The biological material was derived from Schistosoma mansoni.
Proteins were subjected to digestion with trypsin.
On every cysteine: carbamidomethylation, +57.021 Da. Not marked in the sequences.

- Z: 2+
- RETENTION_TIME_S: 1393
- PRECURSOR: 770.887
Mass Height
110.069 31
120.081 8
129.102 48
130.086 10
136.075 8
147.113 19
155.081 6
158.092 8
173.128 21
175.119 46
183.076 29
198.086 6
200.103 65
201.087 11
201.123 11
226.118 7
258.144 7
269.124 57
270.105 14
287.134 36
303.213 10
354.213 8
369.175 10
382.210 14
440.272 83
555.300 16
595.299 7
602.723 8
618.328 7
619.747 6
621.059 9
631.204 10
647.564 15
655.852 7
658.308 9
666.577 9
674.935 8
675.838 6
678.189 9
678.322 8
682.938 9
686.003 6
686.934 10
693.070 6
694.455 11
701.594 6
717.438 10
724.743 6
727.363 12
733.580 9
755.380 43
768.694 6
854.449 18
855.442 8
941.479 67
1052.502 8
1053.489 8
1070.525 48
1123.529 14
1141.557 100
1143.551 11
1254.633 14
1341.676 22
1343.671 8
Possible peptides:
  AQSIAESVAEDHKR (0.99)
Modified residues: none | Monoisotopic mass: 1539.7641 Da | Bond coverage: 11 of 13 | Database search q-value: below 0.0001 | Order taken from the database: A1-Q2, A9-E10
Assigned peaks: Imm-H 110.07 | y1-NH3 158.09 | internal-SI-CO 173.13 | y1 175.12 | b2-NH3 183.08 | b2 200.10 | internal-AE 201.09 | internal-SI 201.12 | internal-SVA 258.14 | b3-H2O 269.12 | b3-NH3 270.11 | b3 287.13 | y2 303.21 | b4-H2O 382.21 | y3 440.27 | y4 555.30 | y6 755.38 | y7 854.45 | y8 941.48 | y9-H2O 1052.50 | y9-NH3 1053.49 | y9 1070.53 | y10 1141.56 | y11 1254.63 | y12 1341.68